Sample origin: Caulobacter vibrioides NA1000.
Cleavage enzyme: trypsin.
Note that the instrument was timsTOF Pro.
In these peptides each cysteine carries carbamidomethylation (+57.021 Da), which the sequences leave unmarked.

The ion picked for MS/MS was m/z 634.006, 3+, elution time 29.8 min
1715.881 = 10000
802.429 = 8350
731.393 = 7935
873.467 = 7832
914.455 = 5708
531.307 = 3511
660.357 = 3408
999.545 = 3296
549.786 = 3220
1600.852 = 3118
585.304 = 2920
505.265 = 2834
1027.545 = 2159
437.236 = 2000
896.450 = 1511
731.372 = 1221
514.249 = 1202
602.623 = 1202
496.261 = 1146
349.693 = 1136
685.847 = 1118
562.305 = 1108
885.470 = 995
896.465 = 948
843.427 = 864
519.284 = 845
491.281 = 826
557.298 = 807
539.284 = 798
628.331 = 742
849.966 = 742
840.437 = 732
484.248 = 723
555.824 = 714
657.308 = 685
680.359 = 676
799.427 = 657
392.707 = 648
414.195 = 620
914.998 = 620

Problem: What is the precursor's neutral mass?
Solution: M = (m/z − 1.00728) × 3 = 1898.996 Da.

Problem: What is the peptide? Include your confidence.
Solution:
  ALDGGKPSTSLAAAEDVVAK: high, 99%

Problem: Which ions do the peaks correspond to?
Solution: y18 at 1715.881; y8 at 802.429; y7 at 731.393; y9 at 873.467; b10 at 914.455; y5 at 531.307; y6 at 660.357; a11 at 999.545; b12²⁺ at 549.786; y17 at 1600.852; b13²⁺ at 585.304; b11-H2O²⁺ at 505.265; b11 at 1027.545; y9²⁺ at 437.236; b10-H2O at 896.450; p-NH3³⁺ at 628.331; y8-H2O²⁺ at 392.707; b5 at 414.195; y19²⁺ at 914.998

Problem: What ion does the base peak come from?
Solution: The identity of the m/z 1715.881 peak is y18: the last 18 residues (DGGKPSTSLAAAEDVVAK), charge 1+.

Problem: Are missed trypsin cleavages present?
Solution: No.

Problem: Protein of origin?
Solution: Zinc ribbon domain protein (CCNA_02211, A0A0H3CA43), residues 130 to 149.